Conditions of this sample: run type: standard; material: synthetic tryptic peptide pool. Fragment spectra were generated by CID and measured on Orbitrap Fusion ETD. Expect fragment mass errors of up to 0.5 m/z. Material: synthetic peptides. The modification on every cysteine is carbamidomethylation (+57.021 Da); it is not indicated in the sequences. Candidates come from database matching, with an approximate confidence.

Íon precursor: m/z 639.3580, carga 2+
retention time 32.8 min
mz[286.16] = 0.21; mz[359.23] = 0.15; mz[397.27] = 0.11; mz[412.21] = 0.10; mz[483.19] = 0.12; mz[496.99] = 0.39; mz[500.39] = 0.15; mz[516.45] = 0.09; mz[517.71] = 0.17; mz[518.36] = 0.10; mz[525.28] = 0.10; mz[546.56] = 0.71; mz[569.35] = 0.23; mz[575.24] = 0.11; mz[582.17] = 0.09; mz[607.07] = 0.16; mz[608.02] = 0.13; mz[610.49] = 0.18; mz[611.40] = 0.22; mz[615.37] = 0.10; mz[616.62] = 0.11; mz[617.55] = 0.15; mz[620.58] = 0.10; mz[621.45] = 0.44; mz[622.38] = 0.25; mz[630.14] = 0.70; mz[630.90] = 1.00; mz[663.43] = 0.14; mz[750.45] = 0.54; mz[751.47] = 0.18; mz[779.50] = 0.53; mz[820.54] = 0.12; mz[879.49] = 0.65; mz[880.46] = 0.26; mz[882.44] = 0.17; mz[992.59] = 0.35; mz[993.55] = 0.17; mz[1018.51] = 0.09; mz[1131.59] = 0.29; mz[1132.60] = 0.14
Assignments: {"516.45": "y4+", "663.43": "y5+", "750.45": "y6+", "879.49": "y7+", "992.59": "y8+", "496.99": "y8++", "546.56": "y9++", "286.16": "b3+", "615.37": "b6+", "1018.51": "b9+", "1131.59": "b10+", "630.14": "precursor-H2O++", "751.47": "y6+ isotope", "880.46": "y7+ isotope", "993.55": "y8+ isotope", "1132.60": "b10+ isotope"}
Peptide: GEVLESFQKLK
P(correct): 99%
Modifications: none
Molecular formula: C58H96N14O18
Theoretical neutral mass: 1276.7027 Da
Mass error: -1.0 ppm
Explained intensity: 50%
Bond coverage: 8 of 10
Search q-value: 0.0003
Measured neutral mass: 1276.701 Da
Termini: one end was not made by the enzyme